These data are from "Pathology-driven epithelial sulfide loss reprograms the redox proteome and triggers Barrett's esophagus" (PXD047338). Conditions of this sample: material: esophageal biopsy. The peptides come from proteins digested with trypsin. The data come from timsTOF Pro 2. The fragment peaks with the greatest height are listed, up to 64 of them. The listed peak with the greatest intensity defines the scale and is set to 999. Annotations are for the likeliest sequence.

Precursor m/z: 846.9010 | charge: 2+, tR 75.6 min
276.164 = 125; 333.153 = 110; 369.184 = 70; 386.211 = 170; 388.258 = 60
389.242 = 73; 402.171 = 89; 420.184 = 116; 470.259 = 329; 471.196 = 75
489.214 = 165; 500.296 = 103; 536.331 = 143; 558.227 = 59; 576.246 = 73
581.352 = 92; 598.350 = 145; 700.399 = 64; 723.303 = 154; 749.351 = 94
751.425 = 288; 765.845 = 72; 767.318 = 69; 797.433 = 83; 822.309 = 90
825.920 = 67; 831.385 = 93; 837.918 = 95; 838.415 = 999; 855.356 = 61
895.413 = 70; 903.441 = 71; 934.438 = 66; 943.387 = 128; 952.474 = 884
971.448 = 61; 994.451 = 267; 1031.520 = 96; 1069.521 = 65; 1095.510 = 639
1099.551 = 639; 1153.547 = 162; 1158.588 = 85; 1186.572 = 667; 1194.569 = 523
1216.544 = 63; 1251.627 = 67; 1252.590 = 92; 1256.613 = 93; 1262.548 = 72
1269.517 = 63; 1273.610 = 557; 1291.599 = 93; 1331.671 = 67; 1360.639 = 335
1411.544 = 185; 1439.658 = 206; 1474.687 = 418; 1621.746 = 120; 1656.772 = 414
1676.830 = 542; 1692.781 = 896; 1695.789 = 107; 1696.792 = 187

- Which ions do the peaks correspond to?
  y2 +TR = 276.164, y8 = 952.474, y9 +F = 1099.551, y10 +S = 1186.572, y11 +S = 1273.610, y12 +S = 1360.639, y13 +N = 1474.687, y14 +F = 1621.746, b3 +AFN = 333.153, b4 +S = 420.184, b8 = 855.356, b4-H2O = 402.171, b7-H2O = 723.303, precursor = 1692.781

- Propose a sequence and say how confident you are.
  1. AFNSSSFNSNTFLTR [secure]
Likely interfering peptide: GINTLVTYDM(ox)VPEPK, 2+, precursor 846.93. Ions: y4 = 470.259, b6 = 598.350, y7 = 831.385, y8 = 994.451, y10 = 1194.569